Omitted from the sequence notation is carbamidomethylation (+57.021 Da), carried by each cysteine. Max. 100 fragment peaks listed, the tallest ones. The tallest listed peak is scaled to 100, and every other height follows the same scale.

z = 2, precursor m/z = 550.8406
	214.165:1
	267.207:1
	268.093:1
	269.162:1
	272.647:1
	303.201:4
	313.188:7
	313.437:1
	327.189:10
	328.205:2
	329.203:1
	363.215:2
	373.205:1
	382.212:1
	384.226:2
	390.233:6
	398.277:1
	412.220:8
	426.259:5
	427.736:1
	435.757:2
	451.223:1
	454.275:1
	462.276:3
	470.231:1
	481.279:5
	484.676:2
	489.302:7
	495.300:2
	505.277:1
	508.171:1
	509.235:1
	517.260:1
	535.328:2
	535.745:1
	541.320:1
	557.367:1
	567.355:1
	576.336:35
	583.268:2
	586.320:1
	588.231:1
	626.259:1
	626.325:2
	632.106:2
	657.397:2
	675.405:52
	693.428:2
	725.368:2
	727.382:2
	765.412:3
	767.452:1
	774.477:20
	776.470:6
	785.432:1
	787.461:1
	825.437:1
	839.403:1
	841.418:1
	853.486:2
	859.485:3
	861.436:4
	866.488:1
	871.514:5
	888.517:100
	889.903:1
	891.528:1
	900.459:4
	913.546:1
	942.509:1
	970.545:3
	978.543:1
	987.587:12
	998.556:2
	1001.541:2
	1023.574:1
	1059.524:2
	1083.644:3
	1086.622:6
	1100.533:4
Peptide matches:
#1 IVNVVSVSGVK, very high
Precursor mass error: +5.9 ppm; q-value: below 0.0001; Order not fixed by the main ion series: G9-K11
Assignments:
  888.517 y9
  675.405 y7
  576.336 y6
  774.477 y8
  987.587 y10
  313.188 int VNV
  489.302 y5
  390.233 y4
  303.201 y3
  970.545 y10-NH3
  693.428 b7-H2O
  435.757 y9-H2O^2
  657.397 y7-H2O
  329.203 y7-H2O^2
  373.205 y4-NH3

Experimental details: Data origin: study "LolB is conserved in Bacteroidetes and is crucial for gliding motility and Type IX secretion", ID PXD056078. Source organism: Flavobacterium johnsoniae. Digestion: trypsin. MS instrument: timsTOF Pro.